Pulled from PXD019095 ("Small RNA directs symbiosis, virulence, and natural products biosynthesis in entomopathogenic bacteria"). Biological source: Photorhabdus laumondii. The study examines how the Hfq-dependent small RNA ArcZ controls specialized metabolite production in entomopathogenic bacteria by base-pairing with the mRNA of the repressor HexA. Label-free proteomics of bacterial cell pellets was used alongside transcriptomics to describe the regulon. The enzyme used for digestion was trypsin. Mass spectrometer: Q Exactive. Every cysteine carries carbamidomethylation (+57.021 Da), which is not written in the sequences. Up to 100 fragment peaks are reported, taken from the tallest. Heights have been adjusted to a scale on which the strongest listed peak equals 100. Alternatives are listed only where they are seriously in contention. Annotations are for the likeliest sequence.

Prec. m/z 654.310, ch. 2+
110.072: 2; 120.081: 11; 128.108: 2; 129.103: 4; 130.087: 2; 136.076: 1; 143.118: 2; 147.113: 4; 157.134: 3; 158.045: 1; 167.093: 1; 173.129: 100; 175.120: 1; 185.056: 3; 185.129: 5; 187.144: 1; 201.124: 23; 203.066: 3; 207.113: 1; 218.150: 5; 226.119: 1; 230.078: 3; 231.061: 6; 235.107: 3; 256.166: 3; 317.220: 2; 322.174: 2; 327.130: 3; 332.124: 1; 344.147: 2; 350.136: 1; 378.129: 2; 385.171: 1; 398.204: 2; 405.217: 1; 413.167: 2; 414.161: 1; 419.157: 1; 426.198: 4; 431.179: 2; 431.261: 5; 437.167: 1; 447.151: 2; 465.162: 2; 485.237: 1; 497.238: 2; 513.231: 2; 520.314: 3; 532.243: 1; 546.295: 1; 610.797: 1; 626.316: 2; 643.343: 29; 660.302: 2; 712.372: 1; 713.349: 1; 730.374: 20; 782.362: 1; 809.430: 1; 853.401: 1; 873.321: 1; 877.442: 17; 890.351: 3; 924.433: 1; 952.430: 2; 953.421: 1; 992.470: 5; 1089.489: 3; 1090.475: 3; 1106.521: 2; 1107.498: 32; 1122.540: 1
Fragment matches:
147.11,y1+ +K
218.15,y2+ +A
317.22,y3+ +V
431.26,y4+ +N
546.30,y5+ +D
643.34,y6+ +P
322.17,y6++
730.37,y7+ +S
877.44,y8+ +F
992.47,y9+ +D
1107.50,y10+ +N(+0.98)
610.80,y11++ +L
201.12,b2+ +SL
431.18,b4+ +N(+0.98)D
1090.48,b10+
129.10,y1-H2O+
130.09,y1-NH3+
626.32,y6-NH3+
713.35,y7-NH3+
1089.49,y10-H2O+
413.17,b4-H2O+
173.13,a2+
203.07,internal-N(+0.98)D-CO
207.11,internal-FS-CO
230.08,internal-DN
231.06,internal-N(+0.98)D
235.11,internal-FS
327.13,internal-PDN
332.12,internal-DFS-H2O
344.15,internal-LN(+0.98)D
350.14,internal-DFS
378.13,internal-N(+0.98)DF
414.16,internal-SPDN
426.20,internal-PDNV
465.16,internal-N(+0.98)DFS
497.24,internal-PDNVA
120.08,imm F
Top hit: SLN(+0.98)DFSPDNVAK, probability 0.99
PTMs: deamidation on N3; Share of listed intensity explained: 83%; Bond coverage: 11 of 11; Source protein: Photorhabdus luminescens subsp. laumondii TTO1 complete genome segment 2/17 (plu0372, Q7N9G4); Position in protein: 99-110; Species: Photorhabdus laumondii; Precursor neutral mass: 1306.605 Da; Order not fixed by the main ion series: none